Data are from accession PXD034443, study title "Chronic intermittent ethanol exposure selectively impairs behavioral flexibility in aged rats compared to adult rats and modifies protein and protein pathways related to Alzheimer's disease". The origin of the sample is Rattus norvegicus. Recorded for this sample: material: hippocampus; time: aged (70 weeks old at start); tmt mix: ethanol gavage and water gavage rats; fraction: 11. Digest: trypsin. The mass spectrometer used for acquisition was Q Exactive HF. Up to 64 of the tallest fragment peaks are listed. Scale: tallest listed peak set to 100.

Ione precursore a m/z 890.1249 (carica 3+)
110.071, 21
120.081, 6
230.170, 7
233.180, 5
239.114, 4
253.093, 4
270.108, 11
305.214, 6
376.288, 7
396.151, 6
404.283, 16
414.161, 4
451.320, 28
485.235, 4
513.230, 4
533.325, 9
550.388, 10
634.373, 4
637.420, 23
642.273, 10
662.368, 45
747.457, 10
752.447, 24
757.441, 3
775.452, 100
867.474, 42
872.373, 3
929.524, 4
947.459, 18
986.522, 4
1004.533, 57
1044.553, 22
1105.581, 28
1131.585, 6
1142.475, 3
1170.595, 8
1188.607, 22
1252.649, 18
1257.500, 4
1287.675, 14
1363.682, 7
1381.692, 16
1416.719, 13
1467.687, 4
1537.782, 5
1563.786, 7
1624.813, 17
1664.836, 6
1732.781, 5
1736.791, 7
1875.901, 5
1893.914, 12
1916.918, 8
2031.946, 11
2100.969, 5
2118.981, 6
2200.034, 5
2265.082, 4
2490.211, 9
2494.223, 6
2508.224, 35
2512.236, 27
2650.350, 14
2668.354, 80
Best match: [+304.2071]-VEELPGDSGVEFTHDDSVK[+304.2071] (99%)
Mods: a TMTpro tag on the N-terminus and a TMTpro tag on K19
Formula: C104[13C]14H184N24[15N]4O41
Calculated mass: 2667.3525 Da
Precursor mass error: +0.1 ppm
Bonds covered: 17 of 18
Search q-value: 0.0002
Observed mass: 2667.353 Da
Stretches of unproven order: P5-G6
Peak assignments:
110.071, 21 [imm. H]
120.081, 6 [imm. F]
230.170, 7 [none]
233.180, 5 [none]
239.114, 4 [TH internal]
253.093, 4 [HD internal]
270.108, 11 [PGD internal]
305.214, 6 [tag ion]
376.288, 7 [a1]
396.151, 6 [none]
404.283, 16 [b1]
414.161, 4 [PGDSG internal]
451.320, 28 [y1]
485.235, 4 [none]
513.230, 4 [PGDSGV internal]
533.325, 9 [b2]
550.388, 10 [y2]
634.373, 4 [a3]
637.420, 23 [y3]
642.273, 10 [none]
662.368, 45 [b3]
747.457, 10 [a4]
752.447, 24 [y4]
757.441, 3 [b4-H2O]
775.452, 100 [b4]
867.474, 42 [y5]
872.373, 3 [none]
929.524, 4 [b6]
947.459, 18 [y15 2+]
986.522, 4 [y6-H2O]
1004.533, 57 [y6]
1044.553, 22 [b7]
1105.581, 28 [y7]
1131.585, 6 [b8]
1142.475, 3 [none]
1170.595, 8 [b9-H2O]
1188.607, 22 [b9]
1252.649, 18 [y8]
1257.500, 4 [none]
1287.675, 14 [b10]
1363.682, 7 [y9-H2O]
1381.692, 16 [y9]
1416.719, 13 [b11]
1467.687, 4 [none]
1537.782, 5 [y11]
1563.786, 7 [b12]
1624.813, 17 [y12]
1664.836, 6 [b13]
1732.781, 5 [none]
1736.791, 7 [none]
1875.901, 5 [y15-H2O]
1893.914, 12 [y15]
1916.918, 8 [b15]
2031.946, 11 [b16]
2100.969, 5 [b17-H2O]
2118.981, 6 [b17]
2200.034, 5 [b18-H2O]
2265.082, 4 [y18]
2490.211, 9 [none]
2494.223, 6 [none]
2508.224, 35 [none]
2512.236, 27 [none]
2650.350, 14 [none]
2668.354, 80 [parent]